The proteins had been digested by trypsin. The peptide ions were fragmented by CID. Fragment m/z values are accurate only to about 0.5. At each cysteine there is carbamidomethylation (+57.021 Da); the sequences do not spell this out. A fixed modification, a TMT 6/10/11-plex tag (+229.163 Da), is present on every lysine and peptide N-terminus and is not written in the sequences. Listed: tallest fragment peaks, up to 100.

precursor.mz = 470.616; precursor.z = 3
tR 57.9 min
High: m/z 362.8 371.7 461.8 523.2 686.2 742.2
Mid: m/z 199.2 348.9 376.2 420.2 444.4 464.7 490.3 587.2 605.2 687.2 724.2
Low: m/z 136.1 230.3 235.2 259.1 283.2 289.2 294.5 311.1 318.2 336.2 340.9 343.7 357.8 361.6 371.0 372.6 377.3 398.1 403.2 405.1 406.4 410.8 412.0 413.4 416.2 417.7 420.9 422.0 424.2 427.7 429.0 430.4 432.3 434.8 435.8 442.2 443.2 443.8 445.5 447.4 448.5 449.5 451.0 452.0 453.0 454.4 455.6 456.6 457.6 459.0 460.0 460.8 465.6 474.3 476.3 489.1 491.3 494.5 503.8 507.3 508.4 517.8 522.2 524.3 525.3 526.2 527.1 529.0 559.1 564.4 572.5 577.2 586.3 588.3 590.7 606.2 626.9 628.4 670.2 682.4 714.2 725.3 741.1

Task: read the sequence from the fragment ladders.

In neutral form, the 3+ precursor at m/z 470.616 has a mass of 1408.826 Da.

From the C-terminus, the y series, with water plus one proton (19.018) as its origin:
y1 376.2: +357.2 = K(+229.16)
y2 523.2: +147.0 = F
y3 686.2: +163.0 = Y
The gap from the last y ion to the whole peptide (MH+) is 723.6, which corresponds to possibly H + K(+229.16), after taking off the terminal +229.16 (order not shown)

The b series goes from the N-terminus, and its starting value is a proton (1.007):
b2 490.3: +489.3 = possibly E + M, or F + L/I, or L/I + M(+15.99), or P + Y, after taking off the terminal +229.16 (order not shown)
b3 587.2: +96.9 = P
b4 724.2: +137.0 = H
The gap from the last b ion to the whole peptide (MH+, less water) is 667.6, which corresponds to unidentified residues

Putting the steps together: [gap 489.3]PHYFK. This is not a full sequence.

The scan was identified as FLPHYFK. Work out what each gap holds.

489.3 = [+229.1629]-FL (calculated 489.315)
Total: 1408.827 Da calculated, 1408.826 Da from the precursor.

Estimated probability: 98%
Explained peaks:
- y_3(2+), 343.7
- b_4(2+), 362.8
- y_1, 376.2
- b_5(2+), 444.4
- p-H2O(3+), 464.7
- b_2, 490.3
- b_2 13C, 491.3
- b_6(2+) or y_6(2+), 517.8
- y_2, 523.2
- y_2 13C, 524.3
- b_3, 587.2
- b_3 13C, 588.3
- y_3, 686.2
- y_3 13C, 687.2
- b_4, 724.2
- b_4 13C, 725.3